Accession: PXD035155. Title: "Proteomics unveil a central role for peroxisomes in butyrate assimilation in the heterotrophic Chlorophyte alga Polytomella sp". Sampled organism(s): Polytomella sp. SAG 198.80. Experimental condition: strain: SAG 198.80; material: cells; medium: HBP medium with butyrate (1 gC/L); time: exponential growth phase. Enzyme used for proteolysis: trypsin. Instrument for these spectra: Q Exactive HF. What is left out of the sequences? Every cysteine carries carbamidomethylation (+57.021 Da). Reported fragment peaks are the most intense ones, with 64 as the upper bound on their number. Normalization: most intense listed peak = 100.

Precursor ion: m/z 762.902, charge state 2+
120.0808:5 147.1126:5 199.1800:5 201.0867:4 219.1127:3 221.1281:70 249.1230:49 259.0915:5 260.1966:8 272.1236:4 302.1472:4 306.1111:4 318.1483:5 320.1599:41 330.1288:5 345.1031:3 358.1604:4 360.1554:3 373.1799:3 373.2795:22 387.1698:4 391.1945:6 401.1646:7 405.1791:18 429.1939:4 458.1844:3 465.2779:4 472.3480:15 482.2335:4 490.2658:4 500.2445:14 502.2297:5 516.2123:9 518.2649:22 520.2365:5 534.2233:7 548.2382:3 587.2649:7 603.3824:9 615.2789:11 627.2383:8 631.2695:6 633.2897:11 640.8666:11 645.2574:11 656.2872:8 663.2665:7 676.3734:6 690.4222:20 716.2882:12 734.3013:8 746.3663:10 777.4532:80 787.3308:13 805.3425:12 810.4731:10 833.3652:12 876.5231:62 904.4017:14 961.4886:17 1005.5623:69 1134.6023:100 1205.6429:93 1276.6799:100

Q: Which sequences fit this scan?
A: TFAAEEVSSMVLIK [99%]

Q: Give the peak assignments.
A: 120.0808 immonium F | 147.1126 y(1) | 201.0867 AE internal | 219.1127 FA internal | 221.1281 a(2) | 249.1230 b(2) | 259.0915 EE internal | 260.1966 y(2) | 272.1236 AAE internal | 302.1472 b(3)-H2O | 306.1111 SSM internal | 318.1483 SMV internal | 320.1599 b(3) | 330.1288 AEE internal | 358.1604 EEV internal | 373.2795 y(3) | 391.1945 b(4) | 401.1646 AAEE internal | 405.1791 VSSM internal | 429.1939 AEEV internal | 472.3480 y(4) | 502.2297 b(5)-H2O | 520.2365 b(5) | 631.2695 b(6)-H2O | 690.4222 y(6) | 777.4532 y(7) | 876.5231 y(8) | 904.4017 b(9)-H2O | 1005.5623 y(9) | 1134.6023 y(10) | 1205.6429 y(11) | 1276.6799 y(12)